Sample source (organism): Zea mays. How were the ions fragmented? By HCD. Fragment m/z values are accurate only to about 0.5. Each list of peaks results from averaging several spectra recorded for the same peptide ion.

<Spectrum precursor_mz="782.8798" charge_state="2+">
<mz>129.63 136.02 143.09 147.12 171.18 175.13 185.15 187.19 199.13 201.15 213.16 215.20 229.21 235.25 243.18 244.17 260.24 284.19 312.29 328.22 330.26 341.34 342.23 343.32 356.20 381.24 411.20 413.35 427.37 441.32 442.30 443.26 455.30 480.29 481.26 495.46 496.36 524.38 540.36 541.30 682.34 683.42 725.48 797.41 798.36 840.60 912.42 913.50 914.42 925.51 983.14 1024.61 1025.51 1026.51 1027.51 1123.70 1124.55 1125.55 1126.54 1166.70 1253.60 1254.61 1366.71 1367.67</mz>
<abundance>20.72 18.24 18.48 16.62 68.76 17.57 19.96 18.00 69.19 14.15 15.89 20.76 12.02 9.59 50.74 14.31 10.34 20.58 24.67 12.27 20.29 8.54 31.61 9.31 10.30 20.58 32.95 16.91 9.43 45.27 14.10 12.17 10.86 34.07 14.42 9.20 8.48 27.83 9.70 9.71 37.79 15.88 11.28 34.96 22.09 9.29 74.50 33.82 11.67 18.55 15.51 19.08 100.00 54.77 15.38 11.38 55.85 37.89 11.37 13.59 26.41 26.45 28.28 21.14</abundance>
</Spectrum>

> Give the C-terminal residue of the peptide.
Arginine (R)

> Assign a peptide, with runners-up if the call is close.
VVLEVLDDSDSSMR - 99%

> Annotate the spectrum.
a2 (171.18), y1 (175.13), b2 (199.13), b3 (312.29), a4 (413.35), b4 (441.32), b4 iso1 (442.30), y4 (480.29), y4 iso1 (481.26), b5 (540.36), y6 (682.34), y6 iso1 (683.42), y7 (797.41), y7 iso1 (798.36), y8 (912.42), y8 iso1 (913.50), y9 (1025.51), y9 iso1 (1026.51), y10 (1124.55), y10 iso1 (1125.55), y11 (1253.60), y12 (1366.71), y12 iso1 (1367.67)

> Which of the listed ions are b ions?
b2, b3, b4 and b5.

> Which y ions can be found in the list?
y1, y4, y6, y7, y8, y9, y10, y11 and y12.

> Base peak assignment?
Ion y9 is the peak at m/z 1025.51: the last 9 residues (LDDSDSSMR), charge 1+.